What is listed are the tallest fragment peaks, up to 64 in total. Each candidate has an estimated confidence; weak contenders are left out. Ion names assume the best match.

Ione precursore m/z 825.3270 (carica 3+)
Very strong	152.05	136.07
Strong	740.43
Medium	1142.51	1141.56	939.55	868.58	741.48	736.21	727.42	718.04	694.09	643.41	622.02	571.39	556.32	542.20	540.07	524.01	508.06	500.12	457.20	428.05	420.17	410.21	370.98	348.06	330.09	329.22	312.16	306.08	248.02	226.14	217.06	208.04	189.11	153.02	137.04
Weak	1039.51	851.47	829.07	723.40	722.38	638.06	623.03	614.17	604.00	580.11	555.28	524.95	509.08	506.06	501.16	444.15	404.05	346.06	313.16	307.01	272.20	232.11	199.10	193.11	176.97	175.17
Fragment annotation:
y1 +R: 175.17
y2 +P: 272.20
y3 +G: 329.22
y4 +Q: 457.20
y5 +V: 556.32
y6 +S: 643.41
y7 +P: 740.43
y8 +Q: 868.58
y9 +A: 939.55
b2 +SE: 217.06
b3 +E: 346.06
y3-NH3: 312.16
y7-H2O: 722.38
y7-NH3: 723.40
y8-NH3: 851.47
b2-H2O: 199.10
b20-H2O^2: 1141.56
a2: 189.11
immonium Y: 136.07
y7+i: 741.48
Peptide candidates:
#1 SEEDNYNES(ph)EEEAQPSVQGPR: 60%
#2 SEEDNY(ph)NESEEEAQPSVQGPR: 30%
#3 S(ph)EEDNYNESEEEAQPSVQGPR: 10%
Protein: DNA mismatch repair protein Msh6 (Msh6, P54276); Position in protein: 219-239; Neutral mass: 2472.959 Da

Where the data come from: The material is from Mus musculus. MS instrument: Orbitrap Fusion Lumos. Expect fragment mass errors of up to 0.5 m/z.